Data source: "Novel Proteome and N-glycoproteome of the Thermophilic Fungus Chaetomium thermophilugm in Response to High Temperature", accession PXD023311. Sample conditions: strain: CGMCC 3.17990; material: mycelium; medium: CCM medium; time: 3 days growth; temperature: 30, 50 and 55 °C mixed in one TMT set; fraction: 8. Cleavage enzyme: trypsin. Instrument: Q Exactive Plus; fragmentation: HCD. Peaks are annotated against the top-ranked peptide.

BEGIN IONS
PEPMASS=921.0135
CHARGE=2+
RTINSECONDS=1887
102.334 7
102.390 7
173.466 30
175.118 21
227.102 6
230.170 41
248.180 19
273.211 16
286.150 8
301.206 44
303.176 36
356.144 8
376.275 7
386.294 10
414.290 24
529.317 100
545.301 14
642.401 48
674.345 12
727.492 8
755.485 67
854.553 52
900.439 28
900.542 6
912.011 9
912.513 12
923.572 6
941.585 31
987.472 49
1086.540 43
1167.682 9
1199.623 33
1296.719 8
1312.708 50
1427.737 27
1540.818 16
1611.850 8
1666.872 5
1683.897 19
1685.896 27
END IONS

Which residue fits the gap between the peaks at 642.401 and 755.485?
A difference of 113.084 is observed; it matches leucine or isoleucine (L/I), residue mass 113.084.

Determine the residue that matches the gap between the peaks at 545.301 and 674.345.
Gap 129.044: glutamate (E), residue mass 129.043.

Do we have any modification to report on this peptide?
Yes. The peptide carries the following: a TMT 6/10/11-plex tag on the N-terminus.

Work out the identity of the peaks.
175.118 is y1, 303.176 is y2, 545.301 is y4, 674.345 is y5, 900.439 is y7, 987.472 is y8, 1086.540 is y9, 1199.623 is y10, 1312.708 is y11, 1427.737 is y12, 1540.818 is y13, 301.206 is b1, 414.290 is b2, 529.317 is b3, 642.401 is b4, 755.485 is b5, 854.553 is b6, 941.585 is b7, 1167.682 is b9, 1296.719 is b10, 286.150 is y2-NH3, 923.572 is b7-H2O, 273.211 is a1, 386.294 is a2, 727.492 is a5, 912.011 is precursor-H2O++, 227.102 is PE internal, 356.144 is PEE internal, 230.170 is whole tag, 912.513 is precursor-H2O++ M+1

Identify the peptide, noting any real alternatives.
(+229.16)-AIDLLVSPEELEQR (prob. 0.99)

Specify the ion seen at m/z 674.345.
mz=674.345; ion=y5; description=the last 5 residues (ELEQR), charge 1+